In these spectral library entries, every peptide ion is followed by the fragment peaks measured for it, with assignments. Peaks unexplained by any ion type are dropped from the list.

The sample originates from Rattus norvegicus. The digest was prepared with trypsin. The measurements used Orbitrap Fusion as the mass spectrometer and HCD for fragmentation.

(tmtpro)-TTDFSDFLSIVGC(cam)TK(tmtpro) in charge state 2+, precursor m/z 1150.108
120.081;25 (imm. F)
201.123;7 (int. LS)
263.103;7 (int. DF)
305.214;70 (tag ion)
350.134;7 (int. DFS)
378.267;13 (a1)
406.262;54 (b1)
451.320;100 (y1)
507.309;15 (b2)
552.367;48 (y2)
622.336;94 (b3)
712.398;29 (y3)
856.438;15 (b5)
868.487;51 (y5)
953.452;7 (b6-H2O)
971.463;88 (b6)
981.571;15 (y6)
1068.602;26 (y7)
1090.538;11 (a7)
1118.531;32 (b7)
1119.535;36 (b7 M+1)
1181.687;7 (y8)
1231.615;23 (b8)
1232.619;35 (b8 M+1)
1300.635;14 (b9-H2O)
1318.647;17 (b9)
1328.753;7 (y9)
1329.756;11 (y9 M+1)
1413.719;13 (b10-H2O)
1431.733;8 (b10)
1530.804;6 (b11)
1531.803;12 (b11 M+1)
ID confidence: confident, 99%

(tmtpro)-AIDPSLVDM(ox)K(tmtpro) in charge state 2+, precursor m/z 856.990
185.092;4 (int. PS)
305.214;41 (tag ion)
348.256;23 (a1)
376.251;57 (b1)
451.320;36 (y1)
461.340;7 (a2)
489.335;25 (b2)
512.271;6 (int. PSLVD)
534.357;32 (y2-CH4SO)
576.367;5 (a3)
598.355;8 (y2)
604.362;100 (b3)
649.384;19 (y3-CH4SO)
713.382;10 (y3)
748.452;10 (y4-CH4SO)
788.446;8 (b5)
824.991;41 (precursor-CH4SO^2)
848.477;4 (precursor-NH3^2)
873.533;4 (a6)
883.519;3 (b6-H2O)
901.531;12 (b6)
1000.599;9 (b7)
1045.620;51 (y7-CH4SO)
1109.618;16 (y7)
1115.626;10 (b8)
1160.645;8 (y8-CH4SO)
1198.664;4 (b9-CH4SO)
1273.734;4 (y9-CH4SO)
ID confidence: confident, 99%